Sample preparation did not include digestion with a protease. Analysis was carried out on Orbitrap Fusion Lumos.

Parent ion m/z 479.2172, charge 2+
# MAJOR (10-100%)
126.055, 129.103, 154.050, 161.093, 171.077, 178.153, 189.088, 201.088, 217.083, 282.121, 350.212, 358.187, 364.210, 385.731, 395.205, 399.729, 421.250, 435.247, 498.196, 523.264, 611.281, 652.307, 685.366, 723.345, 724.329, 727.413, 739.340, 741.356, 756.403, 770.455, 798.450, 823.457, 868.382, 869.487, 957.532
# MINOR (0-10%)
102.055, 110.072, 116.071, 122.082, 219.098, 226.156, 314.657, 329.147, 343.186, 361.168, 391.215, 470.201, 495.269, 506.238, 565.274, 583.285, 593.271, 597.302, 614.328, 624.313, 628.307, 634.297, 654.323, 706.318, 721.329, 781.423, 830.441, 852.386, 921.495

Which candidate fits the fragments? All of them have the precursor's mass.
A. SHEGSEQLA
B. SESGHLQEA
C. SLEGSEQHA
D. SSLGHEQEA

B. Per candidate, the matched b and y ions number 2 for A, 9 for B, 1 for C and 4 for D.

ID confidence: 0.99
Fragment ions: 102.055 (immonium E); 110.072 (immonium H); 189.088 (a2); 201.088 (y2-18); 217.083 (b2); 219.098 (y2); 282.121 (int. SGH); 329.147 (y3-18); 361.168 (b7-18(2+)); 395.205 (int. SGHL); 470.201 (a5); 498.196 (b5); 583.285 (a6); 593.271 (b6-18); 597.302 (y5); 611.281 (b6); 654.323 (y6); 721.329 (b7-18); 723.345 (y7-18); 724.329 (y7-17); 739.340 (b7); 741.356 (y7); 852.386 (y8-18); 868.382 (b8)